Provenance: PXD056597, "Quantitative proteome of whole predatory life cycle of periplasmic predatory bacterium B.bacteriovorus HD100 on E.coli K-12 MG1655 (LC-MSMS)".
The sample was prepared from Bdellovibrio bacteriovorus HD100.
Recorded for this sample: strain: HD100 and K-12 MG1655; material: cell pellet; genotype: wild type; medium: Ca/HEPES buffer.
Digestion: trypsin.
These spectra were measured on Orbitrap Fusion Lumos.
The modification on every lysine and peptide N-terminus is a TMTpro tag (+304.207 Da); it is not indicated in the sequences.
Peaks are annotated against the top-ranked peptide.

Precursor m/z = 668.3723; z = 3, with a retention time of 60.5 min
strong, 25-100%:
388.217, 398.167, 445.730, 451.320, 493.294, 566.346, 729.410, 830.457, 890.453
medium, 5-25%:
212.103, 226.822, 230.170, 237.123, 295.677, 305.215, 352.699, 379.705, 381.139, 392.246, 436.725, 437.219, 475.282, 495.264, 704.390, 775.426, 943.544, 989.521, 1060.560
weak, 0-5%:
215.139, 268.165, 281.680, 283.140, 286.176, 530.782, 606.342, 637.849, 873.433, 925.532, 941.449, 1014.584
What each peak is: int(PN) (212.10) | int(LT) (215.14) | int(ALT-18) (268.17) | int(PNA) (283.14) | int(ALT) (286.18) | tag ion (305.22) | b1 (392.25) | int(PNAD) (398.17) | y1 (451.32) | b2-18 (475.28) | b2 (493.29) | y2 (566.35) | b4 (704.39) | y3 (729.41) | b5 (775.43) | y4 (830.46) | b6-17 (873.43) | b6 (890.45) | y5-18 (925.53) | y5 (943.54) | b7 (989.52) | y6 (1014.58) | b8 (1060.56)
Candidates:
* STPNADVALTYDK	99%
PTMs: only the fixed ones
Elemental formula: C76[13C]14H145N17[15N]4O29
Explained intensity: 71%
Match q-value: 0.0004
From protein: Uncharacterized protein (Bd0114, Q6MRH0)
Observed mass: 2002.095 Da